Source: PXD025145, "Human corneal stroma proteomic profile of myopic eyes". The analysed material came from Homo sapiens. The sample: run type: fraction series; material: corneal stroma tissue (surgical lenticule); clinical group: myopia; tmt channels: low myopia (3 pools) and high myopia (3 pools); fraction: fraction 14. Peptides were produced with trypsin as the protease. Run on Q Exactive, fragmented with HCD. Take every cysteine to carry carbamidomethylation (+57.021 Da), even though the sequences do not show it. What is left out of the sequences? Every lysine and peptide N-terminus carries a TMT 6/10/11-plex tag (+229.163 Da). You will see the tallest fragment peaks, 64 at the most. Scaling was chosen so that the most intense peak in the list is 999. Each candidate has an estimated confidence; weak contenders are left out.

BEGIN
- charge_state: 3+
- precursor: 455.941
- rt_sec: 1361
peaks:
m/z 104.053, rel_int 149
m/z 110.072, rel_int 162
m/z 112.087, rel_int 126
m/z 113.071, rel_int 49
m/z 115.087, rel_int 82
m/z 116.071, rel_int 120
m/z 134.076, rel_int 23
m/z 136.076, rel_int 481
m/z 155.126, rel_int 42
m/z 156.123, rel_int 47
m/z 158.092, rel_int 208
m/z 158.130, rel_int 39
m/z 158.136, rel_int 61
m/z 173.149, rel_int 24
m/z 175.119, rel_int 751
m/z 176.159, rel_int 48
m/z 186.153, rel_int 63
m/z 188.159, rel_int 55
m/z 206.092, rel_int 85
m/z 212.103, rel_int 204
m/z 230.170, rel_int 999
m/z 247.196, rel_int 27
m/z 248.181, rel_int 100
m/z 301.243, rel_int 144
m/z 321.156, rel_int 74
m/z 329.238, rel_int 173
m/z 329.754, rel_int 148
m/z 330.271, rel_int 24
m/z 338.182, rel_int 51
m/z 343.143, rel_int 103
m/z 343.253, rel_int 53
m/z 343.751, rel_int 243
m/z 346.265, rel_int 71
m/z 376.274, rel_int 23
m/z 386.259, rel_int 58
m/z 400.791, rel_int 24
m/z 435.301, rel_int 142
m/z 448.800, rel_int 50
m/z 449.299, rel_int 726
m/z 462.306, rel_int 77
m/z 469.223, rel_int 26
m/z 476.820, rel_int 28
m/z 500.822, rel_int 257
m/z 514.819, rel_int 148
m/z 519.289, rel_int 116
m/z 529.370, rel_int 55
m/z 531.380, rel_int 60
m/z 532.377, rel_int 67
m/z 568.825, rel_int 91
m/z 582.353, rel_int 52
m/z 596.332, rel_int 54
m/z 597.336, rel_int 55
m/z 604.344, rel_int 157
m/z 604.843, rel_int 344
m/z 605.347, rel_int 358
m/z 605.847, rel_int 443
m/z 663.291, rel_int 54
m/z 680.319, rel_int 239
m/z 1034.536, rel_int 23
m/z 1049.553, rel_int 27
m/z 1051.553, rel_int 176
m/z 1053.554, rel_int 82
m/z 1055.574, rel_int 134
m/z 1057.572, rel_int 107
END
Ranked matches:
1. VKPNMYR (98%)
PTMs: only the fixed ones
Molecular formula: C56[13C]8H106N14[15N]2O14S
Matched intensity: 52%
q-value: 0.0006
Protein: MAM domain-containing protein 2 (MAMDC2, Q7Z304)
Position in protein: 365-371
Order taken from the database: P3-N4
Marked peaks: cleaved tag 230.170, y1 175.119, b4^2 449.299, Y immonium 136.076, b2^2 343.751, y5 680.319, y1-NH3 158.092, b1 329.238, M immonium 104.053, b5^2 514.819, a1 301.243, R-NH3 immonium 112.087, y6^2 519.289, int(PNM) 343.143, y2-NH3 321.156, y5-NH3 663.291, y2 338.182, y3 469.223